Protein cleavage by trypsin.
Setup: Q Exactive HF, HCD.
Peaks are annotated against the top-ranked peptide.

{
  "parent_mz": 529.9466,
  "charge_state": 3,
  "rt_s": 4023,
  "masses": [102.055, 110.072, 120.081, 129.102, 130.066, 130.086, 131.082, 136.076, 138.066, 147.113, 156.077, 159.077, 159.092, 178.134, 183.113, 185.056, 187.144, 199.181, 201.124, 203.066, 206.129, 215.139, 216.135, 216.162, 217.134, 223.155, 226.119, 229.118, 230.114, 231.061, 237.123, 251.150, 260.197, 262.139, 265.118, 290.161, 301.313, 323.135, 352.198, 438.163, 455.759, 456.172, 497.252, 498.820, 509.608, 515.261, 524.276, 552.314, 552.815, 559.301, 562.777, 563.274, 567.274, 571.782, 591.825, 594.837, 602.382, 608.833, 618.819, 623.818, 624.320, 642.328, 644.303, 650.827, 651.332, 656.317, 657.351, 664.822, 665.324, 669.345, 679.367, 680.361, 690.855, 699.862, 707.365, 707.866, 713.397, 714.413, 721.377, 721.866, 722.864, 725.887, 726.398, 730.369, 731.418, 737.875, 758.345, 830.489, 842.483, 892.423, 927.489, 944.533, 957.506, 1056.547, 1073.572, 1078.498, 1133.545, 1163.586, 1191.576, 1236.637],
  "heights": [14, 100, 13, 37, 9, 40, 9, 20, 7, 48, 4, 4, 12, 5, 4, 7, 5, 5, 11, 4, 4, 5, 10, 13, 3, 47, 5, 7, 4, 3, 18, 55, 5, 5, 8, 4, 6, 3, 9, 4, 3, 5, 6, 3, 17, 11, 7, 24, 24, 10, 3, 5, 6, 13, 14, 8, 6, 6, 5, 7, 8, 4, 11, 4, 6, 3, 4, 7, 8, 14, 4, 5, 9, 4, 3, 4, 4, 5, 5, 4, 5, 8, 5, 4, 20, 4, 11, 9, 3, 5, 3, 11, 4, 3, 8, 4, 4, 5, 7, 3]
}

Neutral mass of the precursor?
Take the m/z, subtract 1.00728, multiply what remains by 3, and you get 1586.818 Da.

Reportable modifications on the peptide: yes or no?
No modifications to list.

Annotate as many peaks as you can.
147.113 is y1, 260.197 is y2, 602.382 is y4, 731.418 is y5, 830.489 is y6, 944.533 is y7, 1073.572 is y8, 1236.637 is y9, 618.819 is y9++, 669.345 is y10++, 725.887 is y11++, 251.150 is b2, 352.198 is b3, 515.261 is b4, 644.303 is b5, 758.345 is b6, 571.782 is b9++, 664.822 is b10++, 129.102 is y1-H2O, 130.086 is y1-NH3, 1056.547 is y8-NH3, 497.252 is b4-H2O, 562.777 is b9-H2O++, 563.274 is b9-NH3++, 223.155 is a2, 524.276 is parent-NH3+++, 187.144 is internal-LT-CO, 201.124 is internal-VE-CO, 215.139 is internal-LT, 229.118 is internal-VE, 237.123 is internal-TY-CO, 265.118 is internal-TY, 102.055 is Imm-E, 110.072 is Imm-H, 136.076 is Imm-Y, 159.092 is Imm-W, 665.324 is b10++ isotope

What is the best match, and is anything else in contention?
HLTYENVERWLK
Match confidence: secure

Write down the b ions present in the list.
b2, b3, b4, b5, b6, b9 and b10.